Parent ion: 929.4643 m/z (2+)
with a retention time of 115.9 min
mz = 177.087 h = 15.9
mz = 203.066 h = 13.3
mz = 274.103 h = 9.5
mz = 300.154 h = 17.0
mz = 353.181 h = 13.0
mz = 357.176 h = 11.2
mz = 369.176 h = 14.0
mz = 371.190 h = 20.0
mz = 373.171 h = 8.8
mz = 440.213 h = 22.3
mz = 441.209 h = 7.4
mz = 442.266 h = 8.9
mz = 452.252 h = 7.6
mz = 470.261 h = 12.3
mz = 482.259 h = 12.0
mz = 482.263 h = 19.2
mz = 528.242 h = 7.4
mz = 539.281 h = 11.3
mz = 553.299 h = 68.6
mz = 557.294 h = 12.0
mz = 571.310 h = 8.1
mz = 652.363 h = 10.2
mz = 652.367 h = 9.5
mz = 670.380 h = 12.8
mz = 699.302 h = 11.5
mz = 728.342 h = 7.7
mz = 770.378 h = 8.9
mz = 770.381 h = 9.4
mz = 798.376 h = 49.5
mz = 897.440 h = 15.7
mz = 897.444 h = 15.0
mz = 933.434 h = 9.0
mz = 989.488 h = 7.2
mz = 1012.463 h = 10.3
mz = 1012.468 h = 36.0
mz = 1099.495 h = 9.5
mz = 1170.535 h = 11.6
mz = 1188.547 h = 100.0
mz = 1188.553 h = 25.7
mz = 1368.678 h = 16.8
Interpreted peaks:
177.087 → y2 +SA
933.434 → y12
1188.547 → y15 +PSA
300.154 → b3 +EGI
371.190 → b4 +A
470.261 → b5 +V
557.294 → b6 +S
670.380 → b7 +L
1368.678 → b17
274.103 → y3-H2O
373.171 → y4-H2O
1170.535 → y15-H2O
353.181 → b4-H2O
452.252 → b5-H2O
539.281 → b6-H2O
652.367 → b7-H2O
442.266 → a5
203.066 → internal-DS
441.209 → internal-PSAGGA
Leading candidate: EGIAVSLPSAGGASGGGVVDSA
Confidence: 90%
Modified residues: none; Elemental formula: C77H128N22O31; Precursor error: +1.3 ppm; Share of listed intensity explained: 45%; Bond coverage: 8 of 21; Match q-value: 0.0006

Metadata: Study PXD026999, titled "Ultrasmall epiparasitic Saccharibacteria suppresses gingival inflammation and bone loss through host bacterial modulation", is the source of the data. Organism of origin: Schaalia odontolytica. Sample details: material: cell wall; medium: brain heart infusion (BHI) broth; time: 24 h growth; extract: mutanolysin-released cell wall proteins. Digest: trypsin. Recorded on Orbitrap Fusion.